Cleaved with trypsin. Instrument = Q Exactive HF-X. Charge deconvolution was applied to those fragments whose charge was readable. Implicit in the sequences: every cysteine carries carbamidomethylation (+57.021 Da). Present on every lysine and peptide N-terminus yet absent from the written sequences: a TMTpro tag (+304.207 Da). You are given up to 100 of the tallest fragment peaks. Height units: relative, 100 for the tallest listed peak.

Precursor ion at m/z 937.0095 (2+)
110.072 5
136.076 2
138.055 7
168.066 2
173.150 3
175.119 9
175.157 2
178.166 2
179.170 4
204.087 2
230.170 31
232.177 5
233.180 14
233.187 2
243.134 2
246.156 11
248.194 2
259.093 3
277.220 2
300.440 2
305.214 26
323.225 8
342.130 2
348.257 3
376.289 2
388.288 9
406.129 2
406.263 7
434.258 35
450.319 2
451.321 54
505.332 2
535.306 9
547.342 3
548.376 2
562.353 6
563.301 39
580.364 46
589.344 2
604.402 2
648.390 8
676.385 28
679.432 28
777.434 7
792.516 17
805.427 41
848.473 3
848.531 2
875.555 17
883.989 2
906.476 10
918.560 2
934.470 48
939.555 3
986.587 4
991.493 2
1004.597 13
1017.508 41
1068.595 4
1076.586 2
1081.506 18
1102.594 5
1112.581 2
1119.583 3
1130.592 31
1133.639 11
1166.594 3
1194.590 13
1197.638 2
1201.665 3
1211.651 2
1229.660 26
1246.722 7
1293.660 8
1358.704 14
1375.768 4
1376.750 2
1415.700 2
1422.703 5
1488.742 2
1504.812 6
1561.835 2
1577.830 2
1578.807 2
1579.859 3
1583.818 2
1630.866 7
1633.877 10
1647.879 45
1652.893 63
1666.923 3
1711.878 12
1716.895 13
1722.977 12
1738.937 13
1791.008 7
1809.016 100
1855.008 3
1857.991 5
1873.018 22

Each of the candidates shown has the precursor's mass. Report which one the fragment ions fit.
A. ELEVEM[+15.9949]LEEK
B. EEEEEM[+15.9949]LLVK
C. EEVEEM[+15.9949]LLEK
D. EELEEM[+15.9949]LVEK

Answer D: EELEEM[+15.9949]LVEK.

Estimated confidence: 0.99
Ions assigned:
* 305.214 = intact tag
* 406.129 = int(EEM[+15.9949])
* 406.263 = a1
* 434.258 = b1
* 451.321 = y1
* 535.306 = a2
* 562.353 = y2-H2O
* 563.301 = b2
* 580.364 = y2
* 648.390 = a3
* 676.385 = b3
* 679.432 = y3
* 777.434 = a4
* 792.516 = y4
* 805.427 = b4
* 875.555 = y5-CH4SO
* 906.476 = a5
* 934.470 = b5
* 939.555 = y5
* 1004.597 = y6-CH4SO
* 1017.508 = b6-CH4SO
* 1068.595 = y6
* 1081.506 = b6
* 1130.592 = b7-CH4SO
* 1133.639 = y7-CH4SO
* 1166.594 = a7
* 1194.590 = b7
* 1197.638 = y7
* 1229.660 = b8-CH4SO
* 1246.722 = y8-CH4SO
* 1293.660 = b8
* 1358.704 = b9-CH4SO
* 1375.768 = y9-CH4SO
* 1422.703 = b9
* 1873.018 = precursor